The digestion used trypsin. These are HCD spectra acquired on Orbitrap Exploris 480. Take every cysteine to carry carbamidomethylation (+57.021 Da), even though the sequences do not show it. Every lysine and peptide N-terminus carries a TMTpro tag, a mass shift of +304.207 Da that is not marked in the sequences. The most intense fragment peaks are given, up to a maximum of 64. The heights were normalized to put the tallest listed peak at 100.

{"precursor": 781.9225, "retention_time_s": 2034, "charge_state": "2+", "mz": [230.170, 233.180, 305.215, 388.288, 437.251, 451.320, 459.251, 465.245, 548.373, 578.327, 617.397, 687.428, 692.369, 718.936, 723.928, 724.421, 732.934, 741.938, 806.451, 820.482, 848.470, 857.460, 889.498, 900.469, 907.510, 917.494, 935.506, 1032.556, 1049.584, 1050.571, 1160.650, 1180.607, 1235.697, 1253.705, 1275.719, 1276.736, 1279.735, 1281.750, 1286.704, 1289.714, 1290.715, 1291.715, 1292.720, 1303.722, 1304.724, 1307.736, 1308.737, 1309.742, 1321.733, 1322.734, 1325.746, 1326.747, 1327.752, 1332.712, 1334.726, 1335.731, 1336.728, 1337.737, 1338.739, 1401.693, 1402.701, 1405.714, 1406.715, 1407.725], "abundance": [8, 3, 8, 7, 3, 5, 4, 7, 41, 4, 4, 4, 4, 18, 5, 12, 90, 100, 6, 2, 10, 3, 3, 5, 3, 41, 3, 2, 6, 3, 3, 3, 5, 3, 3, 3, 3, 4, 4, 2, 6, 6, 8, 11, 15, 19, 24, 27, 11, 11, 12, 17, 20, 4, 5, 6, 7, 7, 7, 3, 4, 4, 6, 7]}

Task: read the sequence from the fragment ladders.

With a charge of 2+, the precursor at m/z 781.9225 amounts to 1561.830 Da as a neutral molecule.

Reading the b ions from the N-terminus, with a proton (1.007) as the start:
b1 465.245: +464.238 = C(+57.02) with the terminal +304.21
b2 578.327: +113.082 = L/I
b? 692.369: +114.042 = tentatively N, or G + G
b? 848.470: +156.101 = R
MH+ - H2O - last b ion: 696.36 = an unread stretch

That gives CL(114.042 Da)R(696.36 Da); these steps do not settle the rest. I and L are not distinguished.

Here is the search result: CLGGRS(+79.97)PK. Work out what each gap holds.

GG accounts for the 114.042 gap (calc. 114.043).
S(+79.97)PK(+304.21) accounts for the 696.36 gap (calc. 696.353).
Total: 1561.830 Da calculated, 1561.830 Da from the precursor.

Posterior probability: 0.99
Peak labels:
732.934 → prec-98^2
917.494 → b_6-98
548.373 → y_2
848.470 → b_5
305.215 → whole tag
465.245 → b_1
451.320 → y_1
617.397 → y_3-98
459.251 → b_6-98^2
578.327 → b_2
692.369 → b_4
437.251 → a_1
820.482 → a_5